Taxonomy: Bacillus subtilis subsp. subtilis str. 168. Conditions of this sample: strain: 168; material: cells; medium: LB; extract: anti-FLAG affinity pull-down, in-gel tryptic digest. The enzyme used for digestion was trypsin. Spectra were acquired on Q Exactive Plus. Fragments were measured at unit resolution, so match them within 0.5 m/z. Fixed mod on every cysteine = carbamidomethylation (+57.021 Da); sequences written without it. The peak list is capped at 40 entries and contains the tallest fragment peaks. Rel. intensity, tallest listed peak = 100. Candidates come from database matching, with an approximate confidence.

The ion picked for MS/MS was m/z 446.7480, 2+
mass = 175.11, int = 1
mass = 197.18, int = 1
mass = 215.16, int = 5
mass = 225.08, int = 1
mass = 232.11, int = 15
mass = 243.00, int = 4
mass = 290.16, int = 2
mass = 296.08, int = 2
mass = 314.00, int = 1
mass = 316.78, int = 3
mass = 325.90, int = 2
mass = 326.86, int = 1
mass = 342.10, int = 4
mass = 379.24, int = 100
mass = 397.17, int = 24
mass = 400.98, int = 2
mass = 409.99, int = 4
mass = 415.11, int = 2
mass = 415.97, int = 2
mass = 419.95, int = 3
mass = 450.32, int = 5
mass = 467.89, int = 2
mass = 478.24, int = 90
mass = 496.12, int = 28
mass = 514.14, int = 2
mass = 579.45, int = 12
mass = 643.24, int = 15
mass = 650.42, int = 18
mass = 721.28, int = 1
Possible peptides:
- EIATVFGR: 0.99
PTMs: none
Chemical formula: C40H65N11O12
Theoretical neutral mass: 891.4814 Da
Matched intensity: 88%
Backbone bonds with an ion: 5 of 7
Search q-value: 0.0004
Precursor neutral mass: 891.481 Da
Peak annotations:
mz,ion
232.11,y2
379.24,y3
478.24,y4
579.45,y5
650.42,y6
243.00,b2
415.11,b4
316.78,y6-H2O++
397.17,b4-H2O
496.12,b5-H2O
643.24,b6-H2O